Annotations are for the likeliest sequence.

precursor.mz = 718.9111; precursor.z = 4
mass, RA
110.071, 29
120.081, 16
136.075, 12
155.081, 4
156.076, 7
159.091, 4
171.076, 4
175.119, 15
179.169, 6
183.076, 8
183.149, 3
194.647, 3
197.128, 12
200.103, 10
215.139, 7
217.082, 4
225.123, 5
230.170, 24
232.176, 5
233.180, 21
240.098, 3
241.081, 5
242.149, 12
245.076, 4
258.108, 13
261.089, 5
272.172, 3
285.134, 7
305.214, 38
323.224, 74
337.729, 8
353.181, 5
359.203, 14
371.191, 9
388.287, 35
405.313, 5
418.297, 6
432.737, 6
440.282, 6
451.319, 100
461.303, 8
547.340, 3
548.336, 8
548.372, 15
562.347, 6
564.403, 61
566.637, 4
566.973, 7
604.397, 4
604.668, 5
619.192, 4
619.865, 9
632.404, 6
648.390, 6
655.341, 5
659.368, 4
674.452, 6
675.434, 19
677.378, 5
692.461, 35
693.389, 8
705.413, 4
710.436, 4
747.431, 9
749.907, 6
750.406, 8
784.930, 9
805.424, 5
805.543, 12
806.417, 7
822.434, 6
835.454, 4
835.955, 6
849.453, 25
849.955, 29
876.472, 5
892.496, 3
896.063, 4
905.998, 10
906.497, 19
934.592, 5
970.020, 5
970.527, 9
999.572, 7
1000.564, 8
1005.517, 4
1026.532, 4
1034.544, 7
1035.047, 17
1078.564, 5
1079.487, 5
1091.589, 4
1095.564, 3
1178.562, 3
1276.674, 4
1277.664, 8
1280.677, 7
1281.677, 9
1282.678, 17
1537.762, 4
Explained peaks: 451.319 [y1] | 564.403 [y2] | 305.214 [tag ion] | 692.461 [y3] | 849.955 [b9++ iso1] | 849.453 [b9++] | 906.497 [b10++ iso1] | 675.434 [y3-NH3] | 805.543 [y4] | 905.998 [b10++] | 200.103 [b2] | 747.431 [b4] | 784.930 [b8++] | 970.527 [b11++ iso1] | 371.191 [int. EIQ] | 183.076 [b2-NH3] | 693.389 [int. EK[TMTpro]M] | 566.973 [b9+++ iso1] | 1034.544 [b12++] | 806.417 [int. K[TMTpro]DEE] | 674.452 [y3-H2O] | 822.434 [int. EEK[TMTpro]M] | 632.404 [b3] | 353.181 [int. EIQ-H2O] | 934.592 [y5] | 970.020 [b11++] | 876.472 [b5] | 677.378 [int. K[TMTpro]DE] | 566.637 [b9+++] | 1005.517 [b6] | 659.368 [int. K[TMTpro]DE-H2O]
Peptide: AQK[TMTpro]DEEK[TMTpro]MEIQEIQLK[TMTpro], probability 99%
Mods: a TMTpro tag on K3, a TMTpro tag on K7 and a TMTpro tag on K16
Elemental formula: C107[13C]21H217N25[15N]6O39S
Theoretical neutral mass: 2871.6197 Da
Matched intensity: 44%
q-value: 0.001
Protein: Tropomyosin alpha-1 chain (TPM1, P09493)
Position in protein: 134-149
Organism: Homo sapiens
Neutral mass: 2871.615 Da
Order not shown by the fragments: A1-Q2, K7-M8

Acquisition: The material is from Homo sapiens. enzyme=trypsin. Instrument: Orbitrap Exploris 480; fragmentation: HCD.